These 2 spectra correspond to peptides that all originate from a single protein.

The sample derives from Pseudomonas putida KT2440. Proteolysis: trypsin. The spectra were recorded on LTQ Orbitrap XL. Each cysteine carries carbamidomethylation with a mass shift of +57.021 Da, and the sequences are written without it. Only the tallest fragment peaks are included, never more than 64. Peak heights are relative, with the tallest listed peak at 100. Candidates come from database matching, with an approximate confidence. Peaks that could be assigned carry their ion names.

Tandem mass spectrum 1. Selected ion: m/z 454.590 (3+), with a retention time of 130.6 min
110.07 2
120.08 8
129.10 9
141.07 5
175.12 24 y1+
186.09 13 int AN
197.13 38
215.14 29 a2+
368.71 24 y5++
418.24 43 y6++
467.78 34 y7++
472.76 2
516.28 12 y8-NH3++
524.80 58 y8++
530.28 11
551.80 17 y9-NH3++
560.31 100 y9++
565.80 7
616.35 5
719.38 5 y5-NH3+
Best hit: ELANVVYRLER
Confidence: near certain

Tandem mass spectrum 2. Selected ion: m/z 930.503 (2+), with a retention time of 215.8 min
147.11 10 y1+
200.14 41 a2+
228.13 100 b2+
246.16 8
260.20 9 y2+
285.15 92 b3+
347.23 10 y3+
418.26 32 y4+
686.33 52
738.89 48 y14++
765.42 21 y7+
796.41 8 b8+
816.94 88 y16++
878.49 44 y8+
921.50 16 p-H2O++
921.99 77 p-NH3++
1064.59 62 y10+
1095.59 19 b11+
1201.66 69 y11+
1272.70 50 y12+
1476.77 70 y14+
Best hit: NLGVGFAHSVIAFEASLK
Confidence: near certain

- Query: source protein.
  Adenylosuccinate lyase (purB, Q88FR7).

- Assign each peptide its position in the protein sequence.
  ELANVVYRLER (183-193), NLGVGFAHSVIAFEASLK (346-363).

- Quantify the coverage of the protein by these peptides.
  29 of 456 residues covered (6%).